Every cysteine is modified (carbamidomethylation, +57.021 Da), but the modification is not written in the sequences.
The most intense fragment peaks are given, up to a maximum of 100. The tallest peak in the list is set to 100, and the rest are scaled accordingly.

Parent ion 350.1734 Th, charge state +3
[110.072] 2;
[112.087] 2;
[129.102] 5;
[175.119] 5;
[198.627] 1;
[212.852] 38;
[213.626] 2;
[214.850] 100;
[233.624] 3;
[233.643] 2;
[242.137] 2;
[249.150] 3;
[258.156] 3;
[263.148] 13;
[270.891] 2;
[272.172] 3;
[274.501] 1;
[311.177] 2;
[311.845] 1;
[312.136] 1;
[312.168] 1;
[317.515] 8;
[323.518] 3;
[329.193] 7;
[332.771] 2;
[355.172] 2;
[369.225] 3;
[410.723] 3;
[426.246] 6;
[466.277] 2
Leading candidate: ERRT[Phospho]PPGR
Estimated confidence: 90%
Other possibilities: none
PTMs: phosphorylation on T4
Formula: C39H70N17O15P
Precursor error: +0.8 ppm
Cleavages seen: 3 of 7
Organism: Homo sapiens
Order not shown by the fragments: E1-T4, P6-G7
Explained peaks:
b4-H3PO4(2+): 263.15
p-H3PO4(3+): 317.52
y3: 329.19
y4: 426.25
y1: 175.12
a2: 258.16
y4(2+): 213.63
imm. R-NH3: 112.09
b4(2+): 312.14
y3-NH3: 312.17

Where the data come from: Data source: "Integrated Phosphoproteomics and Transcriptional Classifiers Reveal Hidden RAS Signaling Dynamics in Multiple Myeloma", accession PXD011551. Sample from Homo sapiens. Experimental condition: health: multiple myeloma; strain: AMO-1; extract: phosphopeptide enrichment (Fe3+-IMAC). Proteolysis: trypsin. Recorded with HCD fragmentation (instrument: Q Exactive Plus).